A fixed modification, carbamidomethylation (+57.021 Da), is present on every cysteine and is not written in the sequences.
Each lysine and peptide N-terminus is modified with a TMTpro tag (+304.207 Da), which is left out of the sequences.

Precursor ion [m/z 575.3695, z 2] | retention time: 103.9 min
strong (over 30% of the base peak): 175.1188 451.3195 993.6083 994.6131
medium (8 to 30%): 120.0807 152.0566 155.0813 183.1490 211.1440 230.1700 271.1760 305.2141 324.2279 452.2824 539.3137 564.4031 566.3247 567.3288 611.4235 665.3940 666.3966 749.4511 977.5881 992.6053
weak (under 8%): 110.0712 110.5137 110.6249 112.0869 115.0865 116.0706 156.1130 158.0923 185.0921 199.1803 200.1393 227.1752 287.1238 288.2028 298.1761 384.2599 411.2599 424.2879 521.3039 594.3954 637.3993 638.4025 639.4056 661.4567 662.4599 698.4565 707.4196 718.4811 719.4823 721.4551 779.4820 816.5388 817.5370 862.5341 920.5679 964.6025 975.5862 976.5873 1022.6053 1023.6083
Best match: FSPILIR - 98%
Formula: C49[13C]7H93N11[15N]2O12
Precursor error: +0.2 ppm
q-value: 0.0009
Fragment matches: {"y1": 175.1188, "y2": 288.2028, "y5": 611.4235, "y6": 698.4565, "b1": 452.2824, "b2": 539.3137, "b4": 749.4511, "b5": 862.5341, "y1-NH3": 158.0923, "y2-NH3": 271.1760, "y3-NH3": 384.2599, "y5-NH3": 594.3954, "b2-H2O": 521.3039, "a1": 424.2879, "a4": 721.4551, "internal-SPI": 298.1761, "internal-PIL": 324.2279, "internal-SPIL": 411.2599, "R-NH3 immonium": 112.0869, "F immonium": 120.0807, "tag ion": 305.2141}

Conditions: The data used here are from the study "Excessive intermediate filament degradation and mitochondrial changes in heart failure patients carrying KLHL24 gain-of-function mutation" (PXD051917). Derived from Homo sapiens. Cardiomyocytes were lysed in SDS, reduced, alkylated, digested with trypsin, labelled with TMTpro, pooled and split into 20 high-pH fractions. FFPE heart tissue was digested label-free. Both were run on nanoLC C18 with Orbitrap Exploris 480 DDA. Cleaved with trypsin. Measured on Orbitrap Exploris 480 (HCD).